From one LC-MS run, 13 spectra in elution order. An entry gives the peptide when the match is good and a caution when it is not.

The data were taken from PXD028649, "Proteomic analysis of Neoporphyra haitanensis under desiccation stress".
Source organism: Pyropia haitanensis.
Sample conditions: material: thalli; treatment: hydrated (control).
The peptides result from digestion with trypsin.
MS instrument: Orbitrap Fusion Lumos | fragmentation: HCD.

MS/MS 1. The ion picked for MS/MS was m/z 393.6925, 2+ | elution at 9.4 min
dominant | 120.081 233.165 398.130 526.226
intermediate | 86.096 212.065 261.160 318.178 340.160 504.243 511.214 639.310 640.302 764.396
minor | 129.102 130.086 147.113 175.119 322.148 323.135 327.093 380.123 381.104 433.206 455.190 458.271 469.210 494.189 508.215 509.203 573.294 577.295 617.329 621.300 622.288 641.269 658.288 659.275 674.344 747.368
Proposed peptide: FIADGNK plus a sodium ion in place of a proton (+21.982 Da), site not determined
Conf.: strong
Protein match: R-phycoerythrin beta chain (cpeB, Q0ZHI8)
Interpreted peaks: 86.096 -> L/I immonium | 120.081 -> F immonium | 129.102 -> y1-H2O | 130.086 -> y1-NH3 | 147.113 -> y1 | 233.165 -> a2 | 261.160 -> b2 | 318.178 -> y3 | 455.190 -> y4 | 469.210 -> b4 | 508.215 -> b5-H2O | 509.203 -> y5-NH3 | 526.226 -> b5 | 621.300 -> y6-H2O | 622.288 -> y6-NH3 | 639.310 -> y6

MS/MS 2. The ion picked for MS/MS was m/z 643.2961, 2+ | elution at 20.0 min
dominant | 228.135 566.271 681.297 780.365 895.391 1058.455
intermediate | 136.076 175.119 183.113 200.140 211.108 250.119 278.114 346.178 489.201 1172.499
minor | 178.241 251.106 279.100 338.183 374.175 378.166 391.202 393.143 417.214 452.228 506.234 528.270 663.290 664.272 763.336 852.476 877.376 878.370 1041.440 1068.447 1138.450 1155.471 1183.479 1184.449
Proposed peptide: LNYDVN[Deamidated]NNYR
Conf.: strong
PTMs: deamidation on N6; Calculated mass: 1284.5735 Da; Explained intensity: 88%
Interpreted peaks: 136.076 -> Y immonium | 175.119 -> y1 | 200.140 -> a2 | 211.108 -> b2-NH3 | 228.135 -> b2 | 250.119 -> int(NY-CO) | 251.106 -> int(YD-CO) | 278.114 -> int(NY) | 279.100 -> int(YD) | 338.183 -> y2 | 374.175 -> b3-NH3 | 378.166 -> int(YDV) | 391.202 -> b3 | 393.143 -> int(NYD) | 452.228 -> y3 | 489.201 -> b4-NH3 | 566.271 -> y4 | 664.272 -> y5-NH3 | 681.297 -> y5 | 763.336 -> y6-NH3 | 780.365 -> y6 | 877.376 -> y7-H2O | 878.370 -> y7-NH3 | 895.391 -> y7 | 1058.455 -> y8 | 1155.471 -> y9-NH3 | 1172.499 -> y9

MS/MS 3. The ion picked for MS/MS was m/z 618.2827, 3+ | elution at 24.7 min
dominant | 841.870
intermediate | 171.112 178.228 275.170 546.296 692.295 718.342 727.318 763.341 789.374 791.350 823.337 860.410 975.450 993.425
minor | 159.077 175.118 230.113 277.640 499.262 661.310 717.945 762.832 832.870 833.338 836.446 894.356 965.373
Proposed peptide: AVTGAAQDAADAAGDAAEGAK, carrying a sodium ion in place of a proton (+21.982 Da) at an undetermined site
Conf.: strong
Protein match: Uncharacterized protein (I4F81_001470, A0ACC3BLM8)
Interpreted peaks: 159.077 -> int(TG) | 171.112 -> b2 | 230.113 -> int(TGA) | 275.170 -> y3 | 546.296 -> y6 | 661.310 -> y7 | 718.342 -> y8 | 727.318 -> y16²⁺ | 762.832 -> y17²⁺ | 789.374 -> y9 | 791.350 -> y18²⁺ | 832.870 -> y19-H2O²⁺ | 833.338 -> y19-NH3²⁺ | 841.870 -> y19²⁺ | 860.410 -> y10 | 975.450 -> y11 | 993.425 -> b11

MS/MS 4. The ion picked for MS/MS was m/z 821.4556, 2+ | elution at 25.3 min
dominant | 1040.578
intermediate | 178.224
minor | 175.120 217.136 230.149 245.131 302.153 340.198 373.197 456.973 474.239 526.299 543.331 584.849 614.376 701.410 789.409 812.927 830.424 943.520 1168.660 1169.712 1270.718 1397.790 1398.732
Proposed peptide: MLGATKPLESAPGTIR
Conf.: very strong
PTMs: none; Calculated mass: 1640.8920 Da; Explained intensity: 72%; Protein match: Uncharacterized protein (I4F81_012741, A0ACC3CK54)
Interpreted peaks: 175.120 -> y1 | 217.136 -> a2 | 230.149 -> int(TK) | 245.131 -> b2 | 302.153 -> b3 | 373.197 -> b4 | 474.239 -> b5 | 526.299 -> y5-NH3 | 543.331 -> y5 | 584.849 -> y11²⁺ | 812.927 -> precursor-NH3²⁺ | 830.424 -> y8 | 943.520 -> y9 | 1040.578 -> y10 | 1168.660 -> y11 | 1397.790 -> y14

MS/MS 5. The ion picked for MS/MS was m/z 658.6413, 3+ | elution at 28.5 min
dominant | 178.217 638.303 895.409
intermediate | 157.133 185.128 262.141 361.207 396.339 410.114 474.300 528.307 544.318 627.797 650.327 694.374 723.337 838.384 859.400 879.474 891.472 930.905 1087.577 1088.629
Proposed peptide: LADGATGTEAADGGAGYLVDK, carrying a sodium ion in place of a proton (+21.982 Da) at an undetermined site
Conf.: weak
Interpreted peaks: 157.133 -> a2 | 185.128 -> b2 | 262.141 -> y2 | 361.207 -> y3 | 474.300 -> y4 | 694.374 -> y6 | 723.337 -> y15²⁺ | 879.474 -> y9 | 895.409 -> y19²⁺ | 930.905 -> y20²⁺

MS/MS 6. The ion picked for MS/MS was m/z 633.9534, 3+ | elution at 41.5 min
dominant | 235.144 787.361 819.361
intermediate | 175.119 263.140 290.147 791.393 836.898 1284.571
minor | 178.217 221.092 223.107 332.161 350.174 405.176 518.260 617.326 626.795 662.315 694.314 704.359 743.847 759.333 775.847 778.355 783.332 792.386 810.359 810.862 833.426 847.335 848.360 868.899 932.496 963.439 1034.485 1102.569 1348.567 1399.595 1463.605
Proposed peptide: unassigned

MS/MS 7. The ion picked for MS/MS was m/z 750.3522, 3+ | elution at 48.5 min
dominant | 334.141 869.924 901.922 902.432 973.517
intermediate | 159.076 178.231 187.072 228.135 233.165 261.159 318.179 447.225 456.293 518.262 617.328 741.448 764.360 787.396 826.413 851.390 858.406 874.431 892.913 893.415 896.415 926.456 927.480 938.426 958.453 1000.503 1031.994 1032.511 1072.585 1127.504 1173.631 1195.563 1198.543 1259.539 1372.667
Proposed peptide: GEFLSNTQLDALSSM[Oxidation]VAEGNK + a sodium ion in place of a proton (+21.982 Da) (site open)
Conf.: strong
Interpreted peaks: 159.076 -> a2 | 187.072 -> b2 | 261.159 -> y2 | 318.179 -> y3 | 334.141 -> b3 | 447.225 -> b4 | 518.262 -> y5 | 617.328 -> y6 | 764.360 -> y7 | 787.396 -> y8-CH4SO | 851.390 -> y8 | 858.406 -> y16²⁺ | 869.924 -> y17-CH4SO²⁺ | 874.431 -> y9-CH4SO | 892.913 -> y17-H2O²⁺ | 893.415 -> y17-NH3²⁺ | 901.922 -> y17²⁺ | 926.456 -> y18-CH4SO²⁺ | 938.426 -> y9 | 958.453 -> y18²⁺ | 1031.994 -> y19²⁺ | 1127.504 -> b10 | 1195.563 -> y12-CH4SO | 1198.543 -> b11 | 1259.539 -> y12

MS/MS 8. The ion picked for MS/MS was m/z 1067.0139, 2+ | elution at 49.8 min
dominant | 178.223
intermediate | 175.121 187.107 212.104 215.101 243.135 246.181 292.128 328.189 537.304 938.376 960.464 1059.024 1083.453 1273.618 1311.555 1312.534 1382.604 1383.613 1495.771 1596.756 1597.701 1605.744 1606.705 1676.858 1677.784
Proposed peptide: DVLEANSMNSIDAITYQVK plus a sodium ion in place of a proton (+21.982 Da), site not determined
Conf.: weak
Interpreted peaks: 187.107 -> a2 | 215.101 -> b2 | 246.181 -> y2 | 328.189 -> b3 | 537.304 -> y4 | 1273.618 -> y11 | 1311.555 -> b12 | 1382.604 -> b13 | 1383.613 -> b13 isotope | 1605.744 -> y14

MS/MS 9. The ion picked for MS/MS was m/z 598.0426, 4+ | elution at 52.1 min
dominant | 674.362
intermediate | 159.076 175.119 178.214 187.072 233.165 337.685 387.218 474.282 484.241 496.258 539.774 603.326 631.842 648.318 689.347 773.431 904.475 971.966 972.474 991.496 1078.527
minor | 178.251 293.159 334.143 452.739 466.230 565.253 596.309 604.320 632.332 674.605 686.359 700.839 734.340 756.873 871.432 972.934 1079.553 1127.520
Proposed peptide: GEFLSNTQLDALSSMVAEGNKR and a sodium ion in place of a proton (+21.982 Da), position not fixed by the fragments
Conf.: strong
Interpreted peaks: 159.076 -> a2 | 175.119 -> y1 | 187.072 -> b2 | 293.159 -> y5-H2O²⁺ | 334.143 -> b3 | 337.685 -> y6²⁺ | 387.218 -> y7²⁺ | 452.739 -> y8²⁺ | 474.282 -> y4 | 496.258 -> y9²⁺ | 539.774 -> y10²⁺ | 596.309 -> y11²⁺ | 603.326 -> y5 | 631.842 -> y12²⁺ | 648.318 -> y18³⁺ | 674.362 -> y6 | 756.873 -> y14²⁺ | 773.431 -> y7 | 871.432 -> y16²⁺ | 904.475 -> y8 | 971.966 -> y18²⁺ | 972.474 -> b9-H2O | 991.496 -> y9 | 1078.527 -> y10 | 1127.520 -> b10

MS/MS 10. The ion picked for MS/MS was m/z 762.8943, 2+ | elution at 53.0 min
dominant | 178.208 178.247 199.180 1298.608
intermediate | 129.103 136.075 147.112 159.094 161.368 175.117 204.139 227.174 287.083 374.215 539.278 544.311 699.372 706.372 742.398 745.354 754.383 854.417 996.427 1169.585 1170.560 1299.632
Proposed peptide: LLEDSLAEEVLSGK and a sodium ion in place of a proton (+21.982 Da), position not fixed by the fragments
Conf.: weak
Interpreted peaks: 129.103 -> y1-H2O | 147.112 -> y1 | 199.180 -> a2 | 227.174 -> b2 | 742.398 -> b7 | 754.383 -> precursor-NH3²⁺ | 854.417 -> y8 | 1169.585 -> y11 | 1298.608 -> y12

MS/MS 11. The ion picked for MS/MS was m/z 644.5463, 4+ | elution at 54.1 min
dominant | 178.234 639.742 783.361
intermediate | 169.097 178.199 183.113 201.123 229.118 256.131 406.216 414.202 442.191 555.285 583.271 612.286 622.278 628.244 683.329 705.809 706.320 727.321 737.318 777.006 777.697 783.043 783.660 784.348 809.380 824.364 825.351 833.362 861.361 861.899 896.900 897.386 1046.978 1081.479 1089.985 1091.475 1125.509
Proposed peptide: IDPASGEIAGVFVSEQLSDTDMGAK with a calcium ion in place of two protons (+37.947 Da) (unlocalised)
Conf.: weak
Interpreted peaks: 201.123 -> a2 | 229.118 -> b2 | 256.131 -> int(PAS) | 406.216 -> y4 | 622.278 -> y6 | 737.318 -> y7 | 824.364 -> y15-NH3²⁺ | 861.361 -> y16²⁺ | 896.900 -> y17²⁺ | 1081.479 -> y21-NH3²⁺ | 1089.985 -> y21²⁺ | 1125.509 -> y22²⁺

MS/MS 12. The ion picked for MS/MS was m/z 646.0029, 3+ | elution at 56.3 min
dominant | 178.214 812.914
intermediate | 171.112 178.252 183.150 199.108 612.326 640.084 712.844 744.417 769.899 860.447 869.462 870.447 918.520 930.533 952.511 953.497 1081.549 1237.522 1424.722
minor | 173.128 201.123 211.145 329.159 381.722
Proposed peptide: TPISIDEVESVENILQK, carrying a sodium ion in place of a proton (+21.982 Da) at an undetermined site
Conf.: weak
Interpreted peaks: 171.112 -> a2 | 173.128 -> int(IS-CO) | 183.150 -> int(PI-CO) | 199.108 -> b2 | 201.123 -> int(IS) | 211.145 -> int(PI) | 712.844 -> y12²⁺ | 744.417 -> y6 | 812.914 -> y14²⁺ | 860.447 -> y15-H2O²⁺ | 869.462 -> y15²⁺ | 930.533 -> y8 | 1081.549 -> y9

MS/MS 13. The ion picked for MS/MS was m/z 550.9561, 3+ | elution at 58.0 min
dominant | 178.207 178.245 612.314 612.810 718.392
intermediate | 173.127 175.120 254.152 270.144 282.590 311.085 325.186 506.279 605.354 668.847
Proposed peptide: NTVIPGLEEAVLSMR and a sodium ion in place of a proton (+21.982 Da), position not fixed by the fragments
Conf.: weak
Interpreted peaks: 175.120 -> y1 | 506.279 -> y4 | 605.354 -> y5 | 612.314 -> y11²⁺ | 612.810 -> y11²⁺ isotope | 668.847 -> y12²⁺ | 718.392 -> y13²⁺